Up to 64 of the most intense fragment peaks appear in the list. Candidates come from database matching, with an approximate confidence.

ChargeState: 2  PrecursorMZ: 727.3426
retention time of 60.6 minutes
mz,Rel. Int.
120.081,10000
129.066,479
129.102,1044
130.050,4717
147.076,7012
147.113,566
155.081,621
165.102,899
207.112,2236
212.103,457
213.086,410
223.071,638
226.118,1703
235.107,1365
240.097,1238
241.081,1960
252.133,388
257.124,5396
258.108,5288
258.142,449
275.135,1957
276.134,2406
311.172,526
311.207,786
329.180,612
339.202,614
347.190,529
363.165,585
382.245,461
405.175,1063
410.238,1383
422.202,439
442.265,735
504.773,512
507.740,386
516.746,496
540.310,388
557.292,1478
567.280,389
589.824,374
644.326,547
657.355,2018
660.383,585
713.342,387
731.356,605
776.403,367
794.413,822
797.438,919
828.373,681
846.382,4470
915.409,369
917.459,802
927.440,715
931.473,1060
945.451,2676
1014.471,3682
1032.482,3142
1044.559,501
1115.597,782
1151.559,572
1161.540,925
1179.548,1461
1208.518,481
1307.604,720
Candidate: KAELDSSDVSFQQ - 99%
PTMs: none; Elemental formula: C61H96N16O25; Monoisotopic mass: 1452.6733 Da; Mass error: -1.8 ppm; Explained intensity: 74%; Neutral mass: 1452.671 Da; Specificity: one end was not made by the enzyme; Order not shown by the fragments: K1-E3
Explained peaks: y1 +Q = 147.076, y2 +Q = 275.135, y3 +F = 422.202, b3 +KAE = 329.180, b4 +L = 442.265, b5 +D = 557.292, b6 +S = 644.326, b7 +S = 731.356, b8 +D = 846.382, b9 +V = 945.451, b10 +S = 1032.482, b10++ = 516.746, b11 +F = 1179.548, b12 +Q = 1307.604, y1-H2O = 129.066, y1-NH3 = 130.050, y2-H2O = 257.124, y2-NH3 = 258.108, y3-NH3 = 405.175, b3-H2O = 311.172, b7-H2O = 713.342, b8-H2O = 828.373, b9-H2O = 927.440, b10-H2O = 1014.471, b10-H2O++ = 507.740, b11-H2O = 1161.540, a9 = 917.459, a11 = 1151.559, SF-CO internal = 207.112, SF internal = 235.107, FQ internal = 276.134, SFQ internal = 363.165, Imm-F = 120.081

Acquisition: Taxonomy: Marchantia polymorpha. Proteolytic enzyme: trypsin. Mass spectrometer Orbitrap Exploris 480, fragmentation HCD.